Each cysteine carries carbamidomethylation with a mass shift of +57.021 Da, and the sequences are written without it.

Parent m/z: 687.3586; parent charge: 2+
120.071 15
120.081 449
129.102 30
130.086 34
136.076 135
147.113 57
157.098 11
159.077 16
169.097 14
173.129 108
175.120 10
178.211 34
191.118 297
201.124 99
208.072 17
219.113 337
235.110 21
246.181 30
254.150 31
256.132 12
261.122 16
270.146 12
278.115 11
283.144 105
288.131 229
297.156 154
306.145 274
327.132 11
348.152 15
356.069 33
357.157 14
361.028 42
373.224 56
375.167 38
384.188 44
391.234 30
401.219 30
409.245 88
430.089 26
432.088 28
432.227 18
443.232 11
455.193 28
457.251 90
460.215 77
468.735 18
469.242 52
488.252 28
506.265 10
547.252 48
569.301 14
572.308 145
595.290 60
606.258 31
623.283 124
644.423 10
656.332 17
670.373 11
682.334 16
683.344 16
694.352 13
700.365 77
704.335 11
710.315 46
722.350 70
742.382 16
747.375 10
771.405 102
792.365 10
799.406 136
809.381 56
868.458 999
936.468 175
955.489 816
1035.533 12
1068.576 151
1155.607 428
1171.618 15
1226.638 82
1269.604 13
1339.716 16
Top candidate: FASLSPAQYYVK (confident, 99%)
Mods: none; Precursor error: -0.0 ppm; Matched intensity: 79%; Bond coverage: 11 of 11; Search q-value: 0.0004; Taxon: Trichoplusia ni
Peak identities:
* 147.113 = y1 +K
* 246.181 = y2 +V
* 409.245 = y3 +Y
* 572.308 = y4 +Y
* 700.365 = y5 +Q
* 771.405 = y6 +A
* 868.458 = y7 +P
* 955.489 = y8 +S
* 1068.576 = y9 +L
* 1155.607 = y10 +S
* 1226.638 = y11 +A
* 219.113 = b2 +FA
* 306.145 = b3 +S
* 506.265 = b5 +LS
* 129.102 = y1-H2O
* 130.086 = y1-NH3
* 391.234 = y3-H2O
* 683.344 = y5-NH3
* 469.242 = y8-H2O++
* 569.301 = y10-H2O++
* 288.131 = b3-H2O
* 401.219 = b4-H2O
* 488.252 = b5-H2O
* 191.118 = a2
* 159.077 = internal AS
* 169.097 = internal PA
* 173.129 = internal SL-CO
* 201.124 = internal SL
* 256.132 = internal SPA
* 297.156 = internal PAQ
* 327.132 = internal YY
* 384.188 = internal SPAQ
* 455.193 = internal QYY
* 623.283 = internal PAQYY
* 722.350 = internal PAQYYV
* 120.081 = imm. F
* 136.076 = imm. Y

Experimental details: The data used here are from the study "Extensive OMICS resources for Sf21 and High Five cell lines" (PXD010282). Species in the dataset: Spodoptera frugiperda and Trichoplusia ni. Sample conditions: strain: High Five; material: cells; extract: tryptic peptides, high pH reversed-phase prefractionated; method: MaxQuant Andromeda peak list, HCD FTMS. Digest: trypsin. Fragment peaks have been charge-reduced to 1+ wherever their charge could be determined.